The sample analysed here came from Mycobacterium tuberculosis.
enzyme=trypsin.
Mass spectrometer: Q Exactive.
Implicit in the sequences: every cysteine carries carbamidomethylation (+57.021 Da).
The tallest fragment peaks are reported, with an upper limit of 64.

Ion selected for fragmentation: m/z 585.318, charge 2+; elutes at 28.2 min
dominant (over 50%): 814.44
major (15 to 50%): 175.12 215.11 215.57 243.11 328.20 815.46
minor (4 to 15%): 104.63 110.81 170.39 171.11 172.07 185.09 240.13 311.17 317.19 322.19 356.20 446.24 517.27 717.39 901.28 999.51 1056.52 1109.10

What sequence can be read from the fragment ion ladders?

The precursor ion (m/z 585.318, charge 2+) has a neutral mass of 1168.621 Da.

y series, C-terminal end first, starting from the mass of water plus a proton (19.018):
y1 175.12: +156.10 = R
y3 317.19: +142.07 = tentatively A + A
y4 446.24: +129.05 = E
y5 517.27: +71.03 = A
y7 717.39: +200.12 = a gap that fits L/I + S, or T + V (order open)
y8 814.44: +97.05 = P
y? 999.51: +185.07 = a gap that fits A + N, or G + Q (order open)
y? 1056.52: +57.01 = G
From the last y ion to the whole peptide (MH+): 113.11 = L/I

Starting from a proton (1.007), the b series reads from the N-terminus:
b2 171.11: +170.10 = a gap that fits A + V, or G + L/I (order open)
b? 356.20: +185.09 = a gap that fits A + N, or G + Q (order open)

Together the steps give LG[gap 185.09]P[gap 200.12]AE[gap 142.07]R, with each open stretch written as its mass. Any L could be I.

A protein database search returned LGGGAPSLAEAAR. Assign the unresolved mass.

185.09 Da is GGA, whose residues add up to 185.080.
200.12 Da is SL, whose residues add up to 200.116.
142.07 Da is AA, whose residues add up to 142.074.
The whole peptide comes to 1168.620 Da, against 1168.621 measured.

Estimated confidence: 99%
Peak annotations: 175.12 is y(1); 317.19 is y(3); 446.24 is y(4); 517.27 is y(5); 717.39 is y(7); 814.44 is y(8); 999.51 is y(11); 1056.52 is y(12); 171.11 is b(2); 356.20 is b(5); 328.20 is a(5); 172.07 is internal-GGG; 185.09 is internal-PS; 243.11 is internal-GGGA